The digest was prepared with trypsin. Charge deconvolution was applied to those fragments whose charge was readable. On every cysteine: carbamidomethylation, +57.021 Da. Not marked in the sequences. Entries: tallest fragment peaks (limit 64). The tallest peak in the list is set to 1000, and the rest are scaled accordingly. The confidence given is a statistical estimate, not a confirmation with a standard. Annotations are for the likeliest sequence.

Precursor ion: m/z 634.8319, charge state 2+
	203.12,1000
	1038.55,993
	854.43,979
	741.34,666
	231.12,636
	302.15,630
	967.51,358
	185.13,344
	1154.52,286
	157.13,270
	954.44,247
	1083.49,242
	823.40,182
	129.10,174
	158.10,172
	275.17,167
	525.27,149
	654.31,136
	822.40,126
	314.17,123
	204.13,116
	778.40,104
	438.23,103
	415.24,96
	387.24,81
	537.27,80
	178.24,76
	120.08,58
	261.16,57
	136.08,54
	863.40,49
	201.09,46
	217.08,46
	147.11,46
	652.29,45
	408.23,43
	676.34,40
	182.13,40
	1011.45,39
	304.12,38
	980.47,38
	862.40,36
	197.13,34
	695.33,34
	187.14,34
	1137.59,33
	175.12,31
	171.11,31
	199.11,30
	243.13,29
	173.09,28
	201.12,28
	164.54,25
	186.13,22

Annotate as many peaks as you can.
a2 203.12, y10 1038.55, y8 854.43, y7 741.34, b2 231.12, b3 302.15, y9 967.51, int. AI 185.13, int. AI-CO 157.13, y1-H2O 129.10, y3 275.17, y5 525.27, y6 654.31, y2 204.13, y4 438.23, b4 415.24, a4 387.24, imm Y 136.08, int. SE 217.08, y1 147.11, int. VA 171.11, int. LS 201.12

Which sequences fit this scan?
MVAILSESYAGK
Confidence: very high, 99%
Other possibilities: n/a

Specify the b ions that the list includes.
b2, b3 and b4.